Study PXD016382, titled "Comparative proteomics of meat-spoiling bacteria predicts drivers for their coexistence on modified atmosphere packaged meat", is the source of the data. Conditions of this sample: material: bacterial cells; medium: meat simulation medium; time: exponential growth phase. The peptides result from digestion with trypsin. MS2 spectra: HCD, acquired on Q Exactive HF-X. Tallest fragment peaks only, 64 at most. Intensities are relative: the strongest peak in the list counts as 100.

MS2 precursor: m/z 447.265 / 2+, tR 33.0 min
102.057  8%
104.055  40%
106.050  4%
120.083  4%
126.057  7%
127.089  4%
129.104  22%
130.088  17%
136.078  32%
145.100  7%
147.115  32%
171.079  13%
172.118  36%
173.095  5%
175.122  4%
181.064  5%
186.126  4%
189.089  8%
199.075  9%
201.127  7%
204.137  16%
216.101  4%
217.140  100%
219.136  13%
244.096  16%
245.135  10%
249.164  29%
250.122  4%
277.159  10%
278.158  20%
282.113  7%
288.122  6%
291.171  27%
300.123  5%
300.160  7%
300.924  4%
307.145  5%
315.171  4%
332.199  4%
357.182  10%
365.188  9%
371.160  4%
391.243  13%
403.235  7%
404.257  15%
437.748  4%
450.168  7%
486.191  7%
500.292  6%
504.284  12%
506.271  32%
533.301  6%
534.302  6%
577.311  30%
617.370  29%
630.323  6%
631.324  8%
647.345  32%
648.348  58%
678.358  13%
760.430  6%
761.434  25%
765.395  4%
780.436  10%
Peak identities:
129.104  y1-H2O
130.088  y1-NH3
136.078  imm. Y
147.115  y1
186.126  y2-H2O
204.137  y2
249.164  a2
277.159  b2
315.171  y3-NH3
332.199  y3
403.235  y4
504.284  y5
617.370  y6
780.436  y7
Candidates, best first:
  IYLTAQGK, near certain, 99%
Mods: none
Formula: C41H68N10O12
Calculated mass: 892.5018 Da
Bond coverage: 7 of 7
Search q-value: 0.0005
Likely interfering peptide: MINELSGK (2+, m/z 446.24): b2 245.135, y3 291.171, y4 404.257, y5 533.301, y6 647.345, y7 760.430